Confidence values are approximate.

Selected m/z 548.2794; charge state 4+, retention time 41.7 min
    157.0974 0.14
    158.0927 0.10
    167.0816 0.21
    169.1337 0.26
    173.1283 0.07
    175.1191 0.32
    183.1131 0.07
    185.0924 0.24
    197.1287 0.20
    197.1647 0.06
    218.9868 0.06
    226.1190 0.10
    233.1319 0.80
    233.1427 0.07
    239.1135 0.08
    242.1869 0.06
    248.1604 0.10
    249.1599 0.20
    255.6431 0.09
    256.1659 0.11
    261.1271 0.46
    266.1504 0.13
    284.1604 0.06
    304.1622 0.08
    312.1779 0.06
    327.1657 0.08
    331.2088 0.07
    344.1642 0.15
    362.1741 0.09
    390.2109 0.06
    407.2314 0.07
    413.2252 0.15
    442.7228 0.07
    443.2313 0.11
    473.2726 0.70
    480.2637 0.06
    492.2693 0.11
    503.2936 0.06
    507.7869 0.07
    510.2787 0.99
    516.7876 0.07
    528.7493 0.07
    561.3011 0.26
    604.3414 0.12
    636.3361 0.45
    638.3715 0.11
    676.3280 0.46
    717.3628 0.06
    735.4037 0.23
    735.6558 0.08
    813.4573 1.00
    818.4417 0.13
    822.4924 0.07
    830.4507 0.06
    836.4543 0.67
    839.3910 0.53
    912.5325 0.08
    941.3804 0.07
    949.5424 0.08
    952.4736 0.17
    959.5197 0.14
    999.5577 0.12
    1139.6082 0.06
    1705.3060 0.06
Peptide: KLNAMYDHTMYALKPTHR, probability 0.90
Formula: C97H152N28O26S2
Explained intensity: 18%
Precursor neutral mass: 2189.088 Da
Matched peaks: y1-NH3 158.09; y1 175.12; b2 242.19; y4++ 255.64; y2 312.18; y3 413.23; y4-H2O 492.27; y4 510.28; b9-H2O++ 528.75; y5 638.37; y7 822.49
Looks chimeric with: M(ox)LTVYPQTK (2+), giving y2 248.16; b2 261.13; b3 362.17; y4 473.27; y5 636.34; y6 735.40; y7 836.45; y8 949.54

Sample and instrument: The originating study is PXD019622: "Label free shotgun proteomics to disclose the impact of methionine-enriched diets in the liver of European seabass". Taxon: Dicentrarchus labrax. Recorded for this sample: material: liver; time: 85 days of feeding. Protein cleavage by trypsin. The measurements were made on Q Exactive.